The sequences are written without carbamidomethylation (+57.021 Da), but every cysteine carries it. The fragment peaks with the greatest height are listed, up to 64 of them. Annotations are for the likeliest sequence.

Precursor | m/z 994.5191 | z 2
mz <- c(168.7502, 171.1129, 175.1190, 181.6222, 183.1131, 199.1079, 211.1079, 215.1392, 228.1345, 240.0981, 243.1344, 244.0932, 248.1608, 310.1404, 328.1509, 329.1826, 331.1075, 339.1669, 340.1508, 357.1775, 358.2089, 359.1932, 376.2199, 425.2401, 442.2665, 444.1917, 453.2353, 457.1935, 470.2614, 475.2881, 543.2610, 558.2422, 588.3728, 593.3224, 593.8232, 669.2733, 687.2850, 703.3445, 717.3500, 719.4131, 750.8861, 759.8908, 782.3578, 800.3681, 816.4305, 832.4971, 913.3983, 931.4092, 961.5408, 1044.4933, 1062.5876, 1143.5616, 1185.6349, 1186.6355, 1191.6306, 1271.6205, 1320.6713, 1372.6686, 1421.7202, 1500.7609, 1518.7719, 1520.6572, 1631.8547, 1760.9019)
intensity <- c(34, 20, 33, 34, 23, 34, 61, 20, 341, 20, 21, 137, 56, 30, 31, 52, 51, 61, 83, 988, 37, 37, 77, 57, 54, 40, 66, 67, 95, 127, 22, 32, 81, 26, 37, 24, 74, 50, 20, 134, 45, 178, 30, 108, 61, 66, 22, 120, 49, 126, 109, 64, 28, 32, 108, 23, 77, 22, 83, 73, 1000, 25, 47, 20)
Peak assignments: y13 (1518.7719), b3 (357.1775), b2 (228.1345), y13^2+ (759.8908), internal NE (244.0932), y6 (719.4131), y4 (475.2881), y9 (1062.5876), y10 (1191.6306), b4 (470.2614), b3-NH3 (340.1508), y12 (1421.7202), y5 (588.3728), y3 (376.2199), y11 (1320.6713), internal PTEETE (687.2850), y13-H2O (1500.7609), internal PTEE (457.1935), y7 (832.4971), b4-NH3 (453.2353), b3-H2O (339.1669), b2-NH3 (211.1079), y14^2+ (816.4305), y2 (248.1608), a4 (442.2665), a3 (329.1826), y8 (961.5408), y14 (1631.8547), y13-H2O^2+ (750.8861), y3-NH3 (359.1932), y3-H2O (358.2089), internal PT (199.1079), internal PTEET (558.2422), internal PTE (328.1509), internal PTE-H2O (310.1404), internal EL (243.1344), internal EL-CO (215.1392), y15 (1760.9019), internal PT-CO (171.1129)
First choice: INELPTEETEIMIVQTK
Match confidence: 99%
Calculated monoisotopic mass: 1987.0184 Da | Precursor error: +2.7 ppm | Residues the ladder does not order: I1-N2, T16-K17

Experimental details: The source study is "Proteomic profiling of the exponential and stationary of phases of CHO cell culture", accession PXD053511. Species sampled: Cricetulus griseus. Recorded for this sample: strain: CHO-K1GS (non-antibody producing); material: cell pellet; medium: CD FortiCHO with 4 mM L-glutamine; treatment: cycloheximide before harvest; dose: 100 µg/ml for 5 min; time: 96 h (exponential phase). Proteolytic enzyme: trypsin. Instrument and fragmentation method: Orbitrap Eclipse, HCD.